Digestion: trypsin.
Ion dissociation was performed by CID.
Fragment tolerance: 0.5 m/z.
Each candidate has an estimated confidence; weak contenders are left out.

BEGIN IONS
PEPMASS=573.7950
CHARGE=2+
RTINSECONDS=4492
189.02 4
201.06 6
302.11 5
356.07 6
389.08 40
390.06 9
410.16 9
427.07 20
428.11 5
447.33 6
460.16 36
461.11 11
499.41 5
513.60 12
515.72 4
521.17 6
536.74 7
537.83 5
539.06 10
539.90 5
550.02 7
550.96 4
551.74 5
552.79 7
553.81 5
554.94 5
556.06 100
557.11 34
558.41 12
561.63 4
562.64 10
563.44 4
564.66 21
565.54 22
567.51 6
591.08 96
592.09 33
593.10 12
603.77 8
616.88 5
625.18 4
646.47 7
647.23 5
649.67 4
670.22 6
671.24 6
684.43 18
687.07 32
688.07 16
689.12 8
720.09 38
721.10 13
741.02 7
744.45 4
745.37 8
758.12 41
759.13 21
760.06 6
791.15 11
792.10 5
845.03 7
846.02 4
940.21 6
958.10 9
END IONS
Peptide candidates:
1. GANLAEMASIGL 99%
Elemental formula: C48H83N13O17S; Share of listed intensity explained: 73%; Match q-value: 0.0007; Neutral mass: 1145.575 Da; Order not fixed by the main ion series: G1-L4, G11-L12
Assignments: 189.02 -> y2 | 302.11 -> y3 | 356.07 -> b4 | 389.08 -> y4 | 390.06 -> y4 13C | 427.07 -> b5 | 428.11 -> b5 13C | 460.16 -> y5 | 461.11 -> y5 13C | 539.06 -> b6-NH3 | 556.06 -> b6 | 557.11 -> b6 13C | 564.66 -> precursor-H2O++ | 565.54 -> precursor-NH3++ | 591.08 -> y6 | 592.09 -> y6 13C | 687.07 -> b7 | 688.07 -> b7 13C | 720.09 -> y7 | 721.10 -> y7 13C | 741.02 -> b8-NH3 | 758.12 -> b8 | 759.13 -> b8 13C | 791.15 -> y8 | 792.10 -> y8 13C | 845.03 -> b9 | 846.02 -> b9 13C | 940.21 -> b10-H2O